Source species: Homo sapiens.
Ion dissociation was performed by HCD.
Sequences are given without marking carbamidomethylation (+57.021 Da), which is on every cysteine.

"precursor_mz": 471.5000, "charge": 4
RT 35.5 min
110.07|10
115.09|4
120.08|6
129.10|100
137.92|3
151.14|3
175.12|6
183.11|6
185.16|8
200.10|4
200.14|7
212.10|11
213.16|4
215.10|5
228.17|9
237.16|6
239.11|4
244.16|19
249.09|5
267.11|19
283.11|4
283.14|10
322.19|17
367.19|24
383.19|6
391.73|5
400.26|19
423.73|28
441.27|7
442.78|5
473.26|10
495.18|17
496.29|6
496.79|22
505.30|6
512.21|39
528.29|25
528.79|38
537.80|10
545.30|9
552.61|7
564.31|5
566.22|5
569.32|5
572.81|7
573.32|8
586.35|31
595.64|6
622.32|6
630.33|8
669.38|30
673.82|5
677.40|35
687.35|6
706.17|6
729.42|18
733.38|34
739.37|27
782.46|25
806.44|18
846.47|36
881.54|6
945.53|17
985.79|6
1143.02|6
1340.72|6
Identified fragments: 129.10 -> y1-H2O, 512.21 -> PNAND internal, 528.79 -> y8-NH3^2, 846.47 -> y6, 733.38 -> y5, 586.35 -> y4, 669.38 -> y5-CH4SO, 423.73 -> y6^2, 739.37 -> b7, 782.46 -> y6-CH4SO, 367.19 -> y5^2, 244.16 -> y2, 400.26 -> y3, 945.53 -> y7, 473.26 -> y7^2, 283.14 -> PNA internal, 228.17 -> b2, 573.32 -> y9^2 13C, 630.33 -> y10^2, 552.61 -> y14^3, 572.81 -> y9^2, 441.27 -> y7-CH4SO^2, 881.54 -> y7-CH4SO, 687.35 -> y11^2, 569.32 -> y4-NH3, 391.73 -> y6-CH4SO^2
Peptide: VKPNANDAQVLM(ox)WRPK
Match probability: 0.90
Mods: oxidation on M12; Calculated mass: 1881.9883 Da; Explained intensity: 61%; Cleavages seen: 10 of 15; Order not shown by the fragments: V1-K2, P3-A5, A8-Q9, P15-K16